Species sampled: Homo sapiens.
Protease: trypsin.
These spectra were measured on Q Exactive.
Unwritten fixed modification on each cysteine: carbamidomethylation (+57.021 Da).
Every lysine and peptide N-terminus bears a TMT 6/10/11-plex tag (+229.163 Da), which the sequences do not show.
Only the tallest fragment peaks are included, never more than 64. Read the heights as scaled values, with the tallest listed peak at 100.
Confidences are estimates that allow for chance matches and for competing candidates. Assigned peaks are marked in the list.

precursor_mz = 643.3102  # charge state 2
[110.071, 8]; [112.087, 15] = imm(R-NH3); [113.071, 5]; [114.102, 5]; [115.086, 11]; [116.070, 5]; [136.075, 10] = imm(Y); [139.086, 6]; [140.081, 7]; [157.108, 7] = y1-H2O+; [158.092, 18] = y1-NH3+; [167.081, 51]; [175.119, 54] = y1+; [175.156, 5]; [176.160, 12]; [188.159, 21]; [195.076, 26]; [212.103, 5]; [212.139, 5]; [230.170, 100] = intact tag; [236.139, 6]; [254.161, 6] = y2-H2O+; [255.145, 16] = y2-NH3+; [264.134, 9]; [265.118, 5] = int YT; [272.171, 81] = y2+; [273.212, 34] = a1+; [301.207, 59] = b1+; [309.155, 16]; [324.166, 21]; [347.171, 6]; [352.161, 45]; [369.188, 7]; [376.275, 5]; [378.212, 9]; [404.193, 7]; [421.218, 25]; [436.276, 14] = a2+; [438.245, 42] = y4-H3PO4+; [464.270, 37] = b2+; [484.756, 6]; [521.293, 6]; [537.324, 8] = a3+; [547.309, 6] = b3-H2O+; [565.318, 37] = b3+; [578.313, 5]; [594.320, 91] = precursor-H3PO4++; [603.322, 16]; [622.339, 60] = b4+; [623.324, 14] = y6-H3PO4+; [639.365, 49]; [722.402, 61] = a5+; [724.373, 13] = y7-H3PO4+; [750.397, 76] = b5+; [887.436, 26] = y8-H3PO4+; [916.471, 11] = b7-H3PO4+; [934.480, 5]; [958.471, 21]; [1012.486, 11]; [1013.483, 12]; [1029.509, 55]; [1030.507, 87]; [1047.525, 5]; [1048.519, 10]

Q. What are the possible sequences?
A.
#1 AYTGQPS(+79.97)PR - high

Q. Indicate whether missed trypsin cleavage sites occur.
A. None present.

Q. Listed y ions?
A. y1 and y2.